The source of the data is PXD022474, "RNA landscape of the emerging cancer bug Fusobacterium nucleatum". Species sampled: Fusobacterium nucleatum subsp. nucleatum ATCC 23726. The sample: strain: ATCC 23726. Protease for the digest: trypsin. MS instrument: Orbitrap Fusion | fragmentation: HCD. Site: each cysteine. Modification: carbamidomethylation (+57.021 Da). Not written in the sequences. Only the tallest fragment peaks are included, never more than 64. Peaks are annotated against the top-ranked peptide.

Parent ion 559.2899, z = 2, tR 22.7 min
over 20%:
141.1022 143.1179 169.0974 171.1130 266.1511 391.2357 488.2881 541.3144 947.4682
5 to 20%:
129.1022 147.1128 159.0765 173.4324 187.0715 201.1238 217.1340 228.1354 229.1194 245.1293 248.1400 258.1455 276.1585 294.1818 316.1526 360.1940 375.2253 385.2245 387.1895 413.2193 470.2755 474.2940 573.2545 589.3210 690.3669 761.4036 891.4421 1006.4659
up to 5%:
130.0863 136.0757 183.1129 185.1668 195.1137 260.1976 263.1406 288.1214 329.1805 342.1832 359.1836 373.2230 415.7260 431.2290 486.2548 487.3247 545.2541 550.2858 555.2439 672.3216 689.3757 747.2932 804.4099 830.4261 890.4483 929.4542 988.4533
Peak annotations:
m/z 147.1128: y1 +K
m/z 276.1585: y2 +E
m/z 375.2253: y3 +V
m/z 474.2940: y4 +V
m/z 589.3210: y5 +D
m/z 690.3669: y6 +T
m/z 761.4036: y7 +A
m/z 890.4483: y8 +E
m/z 947.4682: y9 +G
m/z 171.1130: b2 +GI
m/z 228.1354: b3 +G
m/z 129.1022: y1-H2O
m/z 130.0863: y1-NH3
m/z 258.1455: y2-H2O
m/z 929.4542: y9-H2O
m/z 143.1179: a2
m/z 550.2858: p-H2O(2+)
m/z 288.1214: int. ATD
m/z 316.1526: int. TDV
m/z 387.1895: int. ATDV
What it could be:
#1 GIGEATDVVEK 99%
Formula: C47H80N12O19 | Monoisotopic mass: 1116.5663 Da | Precursor mass error: -0.9 ppm | Matched intensity: 34% | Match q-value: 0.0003 | Source protein: Histidine--tRNA ligase (hisS, Q8RGJ5) | Protein positions: 54-64 | Precursor neutral mass: 1116.565 Da | Residues whose order the peaks leave open: G1-I2